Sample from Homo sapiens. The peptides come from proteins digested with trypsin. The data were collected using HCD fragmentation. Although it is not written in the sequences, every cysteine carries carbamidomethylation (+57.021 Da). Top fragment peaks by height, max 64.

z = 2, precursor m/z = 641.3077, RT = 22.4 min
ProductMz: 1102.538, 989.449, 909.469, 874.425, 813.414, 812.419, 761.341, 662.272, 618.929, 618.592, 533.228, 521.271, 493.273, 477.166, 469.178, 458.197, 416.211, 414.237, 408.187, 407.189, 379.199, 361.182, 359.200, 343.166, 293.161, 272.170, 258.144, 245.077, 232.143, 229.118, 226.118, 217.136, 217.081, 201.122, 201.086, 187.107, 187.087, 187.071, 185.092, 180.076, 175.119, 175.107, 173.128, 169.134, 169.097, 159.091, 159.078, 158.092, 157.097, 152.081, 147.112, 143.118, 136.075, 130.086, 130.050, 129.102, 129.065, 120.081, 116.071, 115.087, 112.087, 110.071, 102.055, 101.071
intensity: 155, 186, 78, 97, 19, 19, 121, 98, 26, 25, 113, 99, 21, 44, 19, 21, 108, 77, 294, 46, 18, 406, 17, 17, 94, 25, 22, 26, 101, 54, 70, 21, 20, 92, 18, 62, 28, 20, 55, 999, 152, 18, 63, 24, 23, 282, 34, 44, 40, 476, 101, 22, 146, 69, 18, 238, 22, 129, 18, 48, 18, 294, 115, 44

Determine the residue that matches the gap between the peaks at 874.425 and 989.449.
Observed difference: 115.024. Matching residue: aspartate (D). Residue mass: 115.027.

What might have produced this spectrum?
[+42.0106]-HIDLVEGDEGR 0.99

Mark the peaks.
b1 180.076, a1 152.081, y3 361.182, immonium H 110.071, b3 408.187, y9 989.449, y10 1102.538, y1 175.119, y7 761.341, immonium E 102.055, y5 533.228, y2 232.143, b4 521.271, y6 662.272, y8 874.425, b2 293.161, internal ID-CO 201.122, internal ID 229.118, y1-NH3 158.092, internal EG-CO 159.078, internal DE 245.077, y4-H2O 458.197, a4 493.273, internal DE-CO 217.081, internal EG 187.071, immonium R-NH3 112.087

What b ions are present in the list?
b1, b2, b3 and b4.

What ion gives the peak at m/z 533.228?
The peak at m/z 533.228 comes from y5, that is, the last 5 residues (GDEGR), charge 1+.

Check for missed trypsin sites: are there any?
None present.